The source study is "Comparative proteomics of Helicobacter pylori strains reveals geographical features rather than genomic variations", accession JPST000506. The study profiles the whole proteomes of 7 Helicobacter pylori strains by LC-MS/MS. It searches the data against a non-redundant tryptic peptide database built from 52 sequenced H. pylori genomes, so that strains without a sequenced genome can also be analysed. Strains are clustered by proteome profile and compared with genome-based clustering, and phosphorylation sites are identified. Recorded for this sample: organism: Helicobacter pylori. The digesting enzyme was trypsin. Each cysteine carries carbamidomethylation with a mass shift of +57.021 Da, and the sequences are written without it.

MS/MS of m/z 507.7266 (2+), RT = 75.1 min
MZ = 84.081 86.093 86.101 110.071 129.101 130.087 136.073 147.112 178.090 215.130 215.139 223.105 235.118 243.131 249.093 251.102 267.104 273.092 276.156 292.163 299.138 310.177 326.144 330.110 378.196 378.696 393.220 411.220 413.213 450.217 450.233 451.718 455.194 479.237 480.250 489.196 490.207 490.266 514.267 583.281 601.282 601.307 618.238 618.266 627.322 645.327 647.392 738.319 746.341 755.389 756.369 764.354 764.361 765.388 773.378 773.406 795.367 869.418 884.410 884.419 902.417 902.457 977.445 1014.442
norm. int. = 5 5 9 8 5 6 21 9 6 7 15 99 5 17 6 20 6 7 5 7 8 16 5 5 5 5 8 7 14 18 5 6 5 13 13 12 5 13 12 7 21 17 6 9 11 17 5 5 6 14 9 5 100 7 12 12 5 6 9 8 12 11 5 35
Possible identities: {"SYYSTHEK": "near certain"}
Modified residues: none
Monoisotopic mass: 1013.4454 Da
Intensity explained: 27%
Observed mass: 1013.439 Da
Residues the ladder does not order: S1-Y2, Y3-T5
Assignments:
mz,ion
223.105,a2
136.073,Y immonium
251.102,b2
413.213,y3
147.112,y1
110.071,H immonium
583.281,y5-18
746.341,y6-18
130.087,y1-17
764.354,y6
84.081,K-17 immonium
129.101,y1-18
276.156,y2
326.144,internal-STH